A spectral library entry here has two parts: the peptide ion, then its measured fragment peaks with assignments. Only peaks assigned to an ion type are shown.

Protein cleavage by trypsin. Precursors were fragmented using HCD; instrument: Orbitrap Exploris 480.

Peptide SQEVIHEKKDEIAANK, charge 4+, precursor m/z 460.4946
129.10|100.0 y1-H2O
541.96|58.3 y14(3+)
110.07|52.2 Imm-H
641.84|42.6 y11(2+)
216.10|39.5 b2
102.06|35.7 Imm-E
403.23|35.1 y4
147.11|23.3 y1
698.38|22.0 y12(2+)
428.23|21.4 y11(3+)
130.09|18.6 y1-NH3
573.31|18.4 y10(2+)
465.92|17.1 y12(3+)
498.95|16.7 y13(3+)
332.19|14.8 y3
199.07|13.9 b2-NH3
261.16|13.8 y2
645.36|13.4 y6
101.07|13.3 Imm-Q
516.31|13.1 y5
760.38|12.1 y7
564.81|8.7 y10-NH3(2+)
564.30|8.3 y10-H2O(2+)
455.99|8.2 precursor-H2O(4+)
244.13|7.8 y2-NH3
Match probability: 0.99

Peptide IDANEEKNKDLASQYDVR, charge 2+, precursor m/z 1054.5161
274.19|100.0 y2
1046.01|68.1 precursor-NH3(2+)
940.46|62.6 y16(2+)
1835.84|31.8 b16 13C
1308.65|28.3 y11
951.49|27.4 y8
1834.84|25.4 b16
1066.51|24.6 y9
175.12|17.5 y1
1157.54|16.6 b10
767.37|15.5 y6
1194.61|14.9 y10
838.40|14.1 y7
1436.75|13.4 y12
998.48|11.2 y17(2+) 13C
1042.51|11.2 b9
783.40|8.8 y13(2+)
672.28|7.9 b6
1565.78|7.7 y13
931.95|7.5 y16-NH3(2+)
914.41|7.5 b8
997.98|7.5 y17(2+)
1341.66|7.2 b12
543.24|6.6 b5
904.94|6.5 y15(2+)
1270.62|6.2 b11
800.38|5.9 b7
389.21|5.8 y3
680.34|5.5 y5
552.28|5.3 y4
718.88|4.7 y12(2+)
896.43|4.4 y15-NH3(2+)
897.40|4.3 b8-NH3
847.91|4.2 y14(2+)
229.12|3.6 b2
430.16|3.4 int(DANE)
1140.52|3.4 b10-NH3
1817.81|3.4 b16-NH3
655.26|3.1 b6-NH3
Match probability: 0.99

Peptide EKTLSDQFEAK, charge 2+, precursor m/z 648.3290
129.10|100.0 y1-H2O
102.05|53.8 a1
1038.51|43.1 y9
240.13|36.6 b2-H2O
824.38|29.6 y7
639.32|28.6 precursor-H2O(2+)
937.46|19.5 y8
147.11|11.7 y1
218.15|10.9 y2
258.14|10.9 b2
120.08|10.5 Imm-F
101.07|8.7 Imm-Q
737.34|8.3 y6
622.32|7.2 y5
1020.50|6.9 y9-H2O
583.80|6.7 y10(2+)
359.19|6.5 b3
130.09|6.0 y1-NH3
341.18|5.5 b3-H2O
201.12|5.3 y2-NH3
494.26|3.6 y4
Match probability: 0.99

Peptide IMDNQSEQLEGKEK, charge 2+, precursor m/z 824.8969
702.83|100.0 y12(2+)
217.14|65.7 a2
768.35|63.6 y13(2+)
1404.66|53.9 y12
645.32|46.1 y11(2+)
1047.53|42.3 y9
816.39|36.2 precursor-NH3(2+)
461.27|30.0 y4
694.32|20.6 y12-NH3(2+)
129.10|19.0 y1-H2O
590.31|18.5 y5
245.13|17.8 b2
1175.59|17.7 y10
815.89|17.1 precursor-H2O(2+)
102.05|15.6 Imm-E
759.84|15.0 y13-NH3(2+)
276.15|14.8 y2
960.50|14.4 y8
831.46|12.9 y7
147.11|12.8 y1
1387.64|11.8 y12-NH3
1289.63|8.8 y11
693.83|8.2 y12-H2O(2+)
1158.56|8.1 y10-NH3
759.35|7.2 y13-H2O(2+)
258.14|7.2 y2-H2O
474.20|7.2 b4
217.08|6.9 int(SE)
602.26|6.3 b5
230.08|6.2 int(DN)
358.13|6.0 int(DNQ)
361.12|6.0 int(MDN)
636.81|5.5 y11-NH3(2+)
360.16|5.4 b3
579.78|5.2 y10-NH3(2+)
946.40|4.8 b8
101.07|4.6 Imm-Q
104.05|4.6 Imm-M
130.09|4.3 y1-NH3
1188.53|4.3 b10
588.80|4.1 y10(2+) 13C
588.30|3.9 y10(2+)
1535.70|3.6 y13
Match probability: 0.99

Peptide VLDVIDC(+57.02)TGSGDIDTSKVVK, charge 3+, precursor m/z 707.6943
185.16|100.0 a2
328.19|70.4 b3
954.96|53.1 y18(2+)
847.92|50.3 y16(2+)
129.10|48.1 y1-H2O
791.37|45.4 y15(2+)
213.16|44.6 b2
1205.64|26.4 y12
147.11|23.6 y1
733.86|22.4 y14(2+)
897.45|17.2 y17(2+)
1061.58|17.1 y10
187.11|16.8 int(DV-CO)
1306.68|15.6 y13
776.45|14.6 y7
215.10|14.1 int(DV)
427.26|14.0 b4
399.26|13.9 a4
702.01|12.4 precursor-NH3(3+)
1011.50|12.4 y19(2+)
1581.74|10.4 y15
653.85|10.3 y13(2+)
1148.62|9.7 y11
946.46|9.4 y18-NH3(2+)
661.43|9.1 y6
246.18|8.9 y2
133.04|8.1 Imm-C(cam)
229.12|7.6 int(LD)
130.09|7.5 y1-NH3
Match probability: 0.99